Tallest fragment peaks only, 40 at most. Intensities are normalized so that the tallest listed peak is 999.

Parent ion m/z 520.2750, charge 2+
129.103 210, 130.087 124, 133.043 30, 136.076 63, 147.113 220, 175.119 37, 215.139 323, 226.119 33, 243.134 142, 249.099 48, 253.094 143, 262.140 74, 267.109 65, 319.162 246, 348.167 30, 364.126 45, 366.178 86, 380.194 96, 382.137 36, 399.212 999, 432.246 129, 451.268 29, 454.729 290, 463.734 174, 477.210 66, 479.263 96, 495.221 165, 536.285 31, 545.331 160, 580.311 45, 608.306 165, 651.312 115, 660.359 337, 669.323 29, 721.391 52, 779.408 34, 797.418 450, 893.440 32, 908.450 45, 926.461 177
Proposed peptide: IEHDLIGDK
Match confidence: firm
Formula: C45H74N12O16; Precursor mass error: +0.8 ppm; Intensity explained: 93%; Bonds covered: 8 of 8; Precursor neutral mass: 1038.535 Da; Order not shown by the fragments: none
Peak labels: y1 147.113; y2 262.140; y3 319.162; y4 432.246; y5 545.331; y6 660.359; y7 797.418; y7(2+) 399.212; y8 926.461; y8(2+) 463.734; b2 243.134; b3 380.194; b4 495.221; b5 608.306; b6 721.391; b8 893.440; y1-18 129.103; y1-17 130.087; y7-18 779.408; y8-18 908.450; y8-18(2+) 454.729; b4-18 477.210; a2 215.139; a5 580.311; internal-EH-18 249.099; internal-HD 253.094; internal-EH 267.109; internal-EHD-18 364.126; internal-HDL 366.178; internal-EHD 382.137; internal-HDLI 479.263

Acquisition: Organisms in this study: Sulfurospirillum multivorans and Sulfurospirillum cavolei NBRC 109482. The peptides come from proteins digested with trypsin. Mass spectrometer Orbitrap Fusion, fragmentation HCD.